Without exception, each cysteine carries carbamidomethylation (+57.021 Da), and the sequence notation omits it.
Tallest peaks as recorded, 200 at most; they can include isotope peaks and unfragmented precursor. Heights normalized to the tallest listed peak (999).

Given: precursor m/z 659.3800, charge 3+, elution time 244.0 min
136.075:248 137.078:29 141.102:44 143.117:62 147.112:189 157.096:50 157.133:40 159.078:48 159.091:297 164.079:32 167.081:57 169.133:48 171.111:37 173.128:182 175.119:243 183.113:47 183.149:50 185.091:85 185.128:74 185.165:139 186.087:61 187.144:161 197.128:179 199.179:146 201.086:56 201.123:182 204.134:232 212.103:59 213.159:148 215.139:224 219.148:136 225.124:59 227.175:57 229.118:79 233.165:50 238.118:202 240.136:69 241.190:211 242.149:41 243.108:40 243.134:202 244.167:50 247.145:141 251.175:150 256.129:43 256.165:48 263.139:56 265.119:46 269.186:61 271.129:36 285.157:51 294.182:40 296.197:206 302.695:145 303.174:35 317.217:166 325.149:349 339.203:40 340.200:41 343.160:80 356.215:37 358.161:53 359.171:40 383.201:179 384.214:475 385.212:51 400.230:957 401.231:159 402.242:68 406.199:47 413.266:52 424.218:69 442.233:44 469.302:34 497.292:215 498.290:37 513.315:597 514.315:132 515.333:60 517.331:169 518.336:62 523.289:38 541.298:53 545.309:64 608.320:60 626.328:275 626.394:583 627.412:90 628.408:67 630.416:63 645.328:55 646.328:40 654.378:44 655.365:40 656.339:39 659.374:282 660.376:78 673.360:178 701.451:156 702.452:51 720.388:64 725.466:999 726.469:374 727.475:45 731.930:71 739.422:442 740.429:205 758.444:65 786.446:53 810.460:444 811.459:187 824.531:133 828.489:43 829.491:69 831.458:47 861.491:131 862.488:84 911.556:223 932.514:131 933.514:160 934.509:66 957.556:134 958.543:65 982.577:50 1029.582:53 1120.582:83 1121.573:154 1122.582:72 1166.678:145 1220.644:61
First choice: [Acetyl]-LLDLELAPSASVVLLPAGR - fairly confident
Modifications: acetylation on the N-terminus
Calculated mass: 1975.1354 Da
Error: -8.7 ppm
Cleavages seen: 14 of 18
From protein: UBX domain-containing protein 4 (UBXN4, Q92575)
Location: 380-398
Organism: Homo sapiens
Ion assignments:
175.119: y1
303.174: y3
400.230: y4
513.315: y5
626.394: y6
725.466: y7
824.531: y8
911.556: y9
1166.678: y12
269.186: b2
384.214: b3
497.292: b4
626.328: b5
739.422: b6
810.460: b7
383.201: y4-NH3
731.930: y15-NH3(2+)
251.175: b2-H2O
608.320: b5-H2O
241.190: a2
356.215: a3
469.302: a4
157.096: int(PS-CO)
157.133: int(LA-CO)
159.078: int(SA)
167.081: int(PS-H2O)
185.091: int(PS)
185.128: int(LA)
185.165: int(VL-CO)
199.179: int(LL-CO)
201.123: int(LD-CO)
213.159: int(VL)
215.139: int(LE-CO)
225.124: int(LE-H2O)
227.175: int(LL)
229.118: int(LD)
238.118: int(APS-H2O)
243.134: int(LE)
256.129: int(APS)
339.203: int(LPAG)
343.160: int(PSAS)
358.161: int(DLE)
541.298: int(PSASVV)
401.231: y4 iso1
514.315: y5 iso1
726.469: y7 iso1
727.475: y7 iso2
740.429: b6 iso1
811.459: b7 iso1

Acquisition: Biological source: Homo sapiens. The sample: strain: OVISE; material: cultured cells; genotype: ARID1A mutant with tet-inducible wild-type ARID1A; treatment: vehicle (DMSO); time: 96 h; medium: RPMI 1640 with 10% fetal calf serum. Proteolytic enzyme: trypsin. Fragmented by HCD.